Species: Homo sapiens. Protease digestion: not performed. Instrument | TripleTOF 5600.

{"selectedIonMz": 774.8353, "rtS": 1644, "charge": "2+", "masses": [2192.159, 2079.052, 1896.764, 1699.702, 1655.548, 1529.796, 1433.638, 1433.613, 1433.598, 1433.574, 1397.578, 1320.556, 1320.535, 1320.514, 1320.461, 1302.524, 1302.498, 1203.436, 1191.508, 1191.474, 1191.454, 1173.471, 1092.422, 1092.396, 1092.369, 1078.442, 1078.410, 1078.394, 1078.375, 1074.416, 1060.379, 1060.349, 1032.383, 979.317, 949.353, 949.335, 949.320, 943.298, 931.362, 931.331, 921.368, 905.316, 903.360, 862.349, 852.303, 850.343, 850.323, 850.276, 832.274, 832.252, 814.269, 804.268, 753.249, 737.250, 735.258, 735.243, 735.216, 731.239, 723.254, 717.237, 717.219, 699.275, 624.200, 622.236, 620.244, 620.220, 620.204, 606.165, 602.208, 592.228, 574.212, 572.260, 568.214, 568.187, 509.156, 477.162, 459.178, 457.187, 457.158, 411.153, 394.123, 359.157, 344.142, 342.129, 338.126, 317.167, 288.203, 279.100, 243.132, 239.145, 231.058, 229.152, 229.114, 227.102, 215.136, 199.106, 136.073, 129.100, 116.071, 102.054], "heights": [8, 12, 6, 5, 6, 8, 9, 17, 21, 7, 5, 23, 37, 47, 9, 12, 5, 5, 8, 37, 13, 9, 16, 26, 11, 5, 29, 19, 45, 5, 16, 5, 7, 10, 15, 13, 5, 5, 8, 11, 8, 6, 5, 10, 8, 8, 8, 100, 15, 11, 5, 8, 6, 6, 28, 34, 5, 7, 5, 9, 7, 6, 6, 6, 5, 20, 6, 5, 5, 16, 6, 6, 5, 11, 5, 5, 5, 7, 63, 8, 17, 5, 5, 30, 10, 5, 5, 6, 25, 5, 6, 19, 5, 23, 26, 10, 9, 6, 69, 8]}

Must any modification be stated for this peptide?
Negative.

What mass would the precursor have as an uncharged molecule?
1547.656 Da, which is the difference m/z − 1.00728 multiplied by 2.

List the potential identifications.
- IEPEDDYDDVEIP (confidence 99%)

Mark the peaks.
116.071 y1, 229.152 y2, 243.132 b2, 699.275 b6, 862.349 b7, 1092.396 b9, 1191.474 b10, 1320.514 b11, 1433.598 b12, 1173.471 b10-H2O, 1302.498 b11-H2O, 215.136 a2, 342.129 PED internal, 394.123 DDY internal, 457.158 PEDD internal, 509.156 DDYD internal, 620.220 PEDDY internal, 735.243 PEDDYD internal, 102.054 imm E, 136.073 imm Y

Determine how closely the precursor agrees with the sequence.
Referenced to the computed m/z of 774.8330, the error is +2.9 ppm.

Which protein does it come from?
SLP adapter and CSK-interacting membrane protein (SCIMP, Q6UWF3), residues 125 to 137.

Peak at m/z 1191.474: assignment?
The ion b10 accounts for m/z 1191.474: the first 10 residues (IEPEDDYDDV), charge 1+.

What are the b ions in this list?
b2, b6, b7, b9, b10, b11 and b12.